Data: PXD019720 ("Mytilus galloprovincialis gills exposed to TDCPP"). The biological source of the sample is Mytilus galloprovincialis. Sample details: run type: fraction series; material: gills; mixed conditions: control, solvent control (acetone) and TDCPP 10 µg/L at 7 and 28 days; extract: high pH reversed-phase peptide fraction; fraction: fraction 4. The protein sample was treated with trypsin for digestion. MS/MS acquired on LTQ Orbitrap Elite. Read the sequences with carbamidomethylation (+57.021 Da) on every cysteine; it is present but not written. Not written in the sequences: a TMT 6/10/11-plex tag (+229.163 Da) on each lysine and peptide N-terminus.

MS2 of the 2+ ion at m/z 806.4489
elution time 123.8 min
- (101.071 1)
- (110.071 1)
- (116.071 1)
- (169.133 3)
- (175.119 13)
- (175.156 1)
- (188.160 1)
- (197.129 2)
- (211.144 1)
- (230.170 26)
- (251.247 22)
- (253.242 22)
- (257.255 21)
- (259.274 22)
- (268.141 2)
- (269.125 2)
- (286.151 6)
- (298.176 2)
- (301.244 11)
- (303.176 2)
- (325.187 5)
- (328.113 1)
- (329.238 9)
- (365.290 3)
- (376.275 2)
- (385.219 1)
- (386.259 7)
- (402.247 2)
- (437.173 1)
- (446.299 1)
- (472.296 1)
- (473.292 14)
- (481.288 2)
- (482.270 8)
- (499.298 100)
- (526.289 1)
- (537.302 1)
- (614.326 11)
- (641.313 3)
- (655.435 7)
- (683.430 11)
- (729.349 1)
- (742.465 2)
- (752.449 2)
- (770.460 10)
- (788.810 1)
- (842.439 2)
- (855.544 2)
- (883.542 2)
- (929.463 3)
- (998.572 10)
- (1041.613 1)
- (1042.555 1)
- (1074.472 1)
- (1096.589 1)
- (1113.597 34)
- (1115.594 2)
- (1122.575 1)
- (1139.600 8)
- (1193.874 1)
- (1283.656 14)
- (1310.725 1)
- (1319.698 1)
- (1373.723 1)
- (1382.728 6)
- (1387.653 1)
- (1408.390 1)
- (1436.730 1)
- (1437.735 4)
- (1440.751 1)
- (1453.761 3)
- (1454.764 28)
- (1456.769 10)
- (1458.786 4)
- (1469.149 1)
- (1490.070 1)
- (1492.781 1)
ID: VGSPLSIDDPVQR
Confidence: confident, 99%
Chemical formula: C67[13C]4H119N18[15N]O23 | Theoretical neutral mass: 1610.8831 Da | Matched intensity: 66% | Cleavages seen: 12 of 12 | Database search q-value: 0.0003 | Species: Mytilus galloprovincialis
Ions assigned: y(1) at 175.119 | y(2) at 303.176 | y(3) at 402.247 | y(4) at 499.298 | y(5) at 614.326 | y(6) at 729.349 | y(7) at 842.439 | y(8) at 929.463 | y(9) at 1042.555 | y(10) at 1139.600 | y(12) at 1283.656 | b(1) at 329.238 | b(2) at 386.259 | b(3) at 473.292 | b(5) at 683.430 | b(6) at 770.460 | b(7) at 883.542 | b(8) at 998.572 | b(9) at 1113.597 | y(2)-NH3 at 286.151 | y(3)-NH3 at 385.219 | y(4)-H2O at 481.288 | y(4)-NH3 at 482.270 | y(10)-NH3 at 1122.575 | b(6)-H2O at 752.449 | a(1) at 301.244 | a(5) at 655.435 | a(6) at 742.465 | a(7) at 855.544 | int PV-CO at 169.133 | int PV at 197.129 | int PL at 211.144 | int SPL at 298.176 | int PVQ at 325.187 | int DDP at 328.113 | int PLSID at 526.289 | int PLSIDD at 641.313 | imm. Q at 101.071 | intact tag at 230.170